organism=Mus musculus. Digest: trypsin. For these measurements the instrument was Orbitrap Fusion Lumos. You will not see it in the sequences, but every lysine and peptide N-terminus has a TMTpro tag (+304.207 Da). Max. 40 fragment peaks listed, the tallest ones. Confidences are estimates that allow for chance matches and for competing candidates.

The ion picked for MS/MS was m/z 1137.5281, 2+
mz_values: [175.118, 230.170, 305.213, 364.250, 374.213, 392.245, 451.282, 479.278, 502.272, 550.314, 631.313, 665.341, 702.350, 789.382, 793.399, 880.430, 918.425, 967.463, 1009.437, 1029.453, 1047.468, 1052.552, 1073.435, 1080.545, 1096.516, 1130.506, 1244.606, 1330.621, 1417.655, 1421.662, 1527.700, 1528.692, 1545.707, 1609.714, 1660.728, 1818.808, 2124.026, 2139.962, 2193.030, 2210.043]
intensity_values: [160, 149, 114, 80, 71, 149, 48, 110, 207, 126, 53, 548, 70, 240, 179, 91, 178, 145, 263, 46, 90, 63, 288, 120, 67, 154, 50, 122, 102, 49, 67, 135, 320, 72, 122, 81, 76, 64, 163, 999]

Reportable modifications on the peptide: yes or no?
Yes, this peptide has oxidation on M9.

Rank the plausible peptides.
SSADQSSLM(+15.99)EESAEQAQR [0.99]

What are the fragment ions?
- 175.12: y1
- 305.21: intact tag
- 364.25: a1
- 374.21: y3
- 392.25: b1
- 451.28: a2
- 479.28: b2
- 502.27: y4
- 550.31: b3
- 631.31: y5
- 665.34: b4
- 702.35: y6
- 789.38: y7
- 793.40: b5
- 880.43: b6
- 918.43: y8
- 967.46: b7
- 1029.45: y9-H2O
- 1047.47: y9
- 1052.55: a8
- 1080.55: b8
- 1130.51: y10-CH4SO
- 1330.62: y12-CH4SO
- 1417.66: y13-CH4SO
- 1421.66: b11-CH4SO
- 1545.71: y14-CH4SO
- 1609.71: y14
- 1660.73: y15-CH4SO
- 1818.81: y17-CH4SO

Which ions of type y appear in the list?
y1, y3, y4, y5, y6, y7, y8, y9 and y14.

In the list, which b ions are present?
b1, b2, b3, b4, b5, b6, b7 and b8.

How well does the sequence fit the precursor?
Error +0.6 ppm vs. calculated m/z 1137.5274.

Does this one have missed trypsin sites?
No missed sites.